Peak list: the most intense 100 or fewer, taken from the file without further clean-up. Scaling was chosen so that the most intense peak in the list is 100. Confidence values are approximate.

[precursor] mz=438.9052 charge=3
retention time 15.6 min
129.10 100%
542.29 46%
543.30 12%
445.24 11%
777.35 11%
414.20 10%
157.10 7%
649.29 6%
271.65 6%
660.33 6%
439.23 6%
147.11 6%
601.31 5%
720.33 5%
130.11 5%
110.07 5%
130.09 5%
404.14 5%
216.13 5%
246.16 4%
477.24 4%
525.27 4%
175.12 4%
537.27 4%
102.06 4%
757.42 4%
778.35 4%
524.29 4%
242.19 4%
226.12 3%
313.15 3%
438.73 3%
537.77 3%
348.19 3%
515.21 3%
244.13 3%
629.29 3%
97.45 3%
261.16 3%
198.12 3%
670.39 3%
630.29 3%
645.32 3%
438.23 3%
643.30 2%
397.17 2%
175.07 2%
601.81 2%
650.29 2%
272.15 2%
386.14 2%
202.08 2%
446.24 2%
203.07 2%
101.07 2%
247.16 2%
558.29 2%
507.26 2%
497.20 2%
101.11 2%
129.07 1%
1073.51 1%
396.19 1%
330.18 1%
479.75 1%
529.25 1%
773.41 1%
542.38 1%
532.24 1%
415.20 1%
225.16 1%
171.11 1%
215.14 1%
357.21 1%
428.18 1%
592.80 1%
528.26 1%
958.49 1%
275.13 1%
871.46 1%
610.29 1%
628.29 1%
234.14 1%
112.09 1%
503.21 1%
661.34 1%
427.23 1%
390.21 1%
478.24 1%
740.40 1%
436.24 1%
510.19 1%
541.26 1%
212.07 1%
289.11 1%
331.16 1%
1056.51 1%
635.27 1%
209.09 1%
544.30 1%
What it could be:
1) LKDSNSKPPSNK, 99%
Modified residues: none
Chemical formula: C55H95N17O20
Mass error: -0.1 ppm
Backbone bonds with an ion: 11 of 11
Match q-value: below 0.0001
Source protein: Neurabin-1 (Ppp1r9a, H3BJD6)
Location: 252-263
Neutral mass: 1313.694 Da
Order taken from the database: none
Ion assignments: y1-H2O at 129.10; y5 at 542.29; y5 isotope at 543.30; y4 at 445.24; y5++ at 271.65; y1 at 147.11; y11++ at 601.31; y1-H2O isotope at 130.11; y1-NH3 at 130.09; DSNS internal at 404.14; y5-NH3 at 525.27; y10++ at 537.27; y7 at 757.42; y5-H2O at 524.29; b2 at 242.19; y10++ isotope at 537.77; y3 at 348.19; y2-NH3 at 244.13; y2 at 261.16; y6 at 670.39; b6 at 645.32; y11++ isotope at 601.81; y5++ isotope at 272.15; y4 isotope at 446.24; b5 at 558.29; immonium K at 101.11; y10 at 1073.51; PPSN internal at 396.19; y3-H2O at 330.18; y9++ at 479.75; b7 at 773.41; b2-NH3 at 225.16; b3 at 357.21; y11-NH3++ at 592.80; y10-H2O++ at 528.26; y9 at 958.49; y8 at 871.46; b6-NH3 at 628.29; y4-H2O at 427.23; y7-NH3 at 740.40; y8++ at 436.24; b5-NH3 at 541.26; SNS internal at 289.11; y3-NH3 at 331.16; y10-NH3 at 1056.51; y5 2nd isotope at 544.30

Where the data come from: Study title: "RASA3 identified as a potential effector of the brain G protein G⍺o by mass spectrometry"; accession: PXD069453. The sample was prepared from Mus musculus. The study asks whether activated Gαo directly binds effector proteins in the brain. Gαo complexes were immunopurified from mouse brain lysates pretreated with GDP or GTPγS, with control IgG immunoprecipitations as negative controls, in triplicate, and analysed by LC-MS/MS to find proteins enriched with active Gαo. The sample: material: whole brain lysate immunoprecipitate; treatment: anti-Gαo IP, GDP; dose: 100 µM nucleotide; extract: gel plug in-gel tryptic digest. Digestion protease: trypsin. Fragmentation by HCD; spectra measured on Q Exactive Plus.